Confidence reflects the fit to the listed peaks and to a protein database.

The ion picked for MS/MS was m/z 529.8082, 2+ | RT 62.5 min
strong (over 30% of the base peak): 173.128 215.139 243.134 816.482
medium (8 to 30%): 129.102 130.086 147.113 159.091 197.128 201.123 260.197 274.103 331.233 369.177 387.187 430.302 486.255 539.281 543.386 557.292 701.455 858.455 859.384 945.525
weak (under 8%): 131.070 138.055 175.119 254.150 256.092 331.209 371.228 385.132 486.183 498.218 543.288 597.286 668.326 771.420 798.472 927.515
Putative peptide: LEDGTIVAIK - almost certain, 99%
Mods: none
Explained intensity: 63%
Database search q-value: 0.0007
Protein match: non-specific serine/threonine protein kinase (AXG93_163s1430, A0A176VCD3)
Location: 599-608
Protein's organism: Marchantia polymorpha
Stretches of unproven order: G4-T5
What each peak is: y1-H2O = 129.10, y1-NH3 = 130.09, y1 = 147.11, a2 = 215.14, b2 = 243.13, DGT-H2O internal = 256.09, y2 = 260.20, DGT internal = 274.10, y3 = 331.23, GTIV internal = 371.23, DGTI internal = 387.19, y4 = 430.30, b5-H2O = 498.22, y5 = 543.39, y7 = 701.46, y8-H2O = 798.47, y8 = 816.48, y9-H2O = 927.52, y9 = 945.53

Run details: The sample originates from Marchantia polymorpha. Digestion was done with trypsin. How were the spectra acquired? On Orbitrap Exploris 480, using HCD.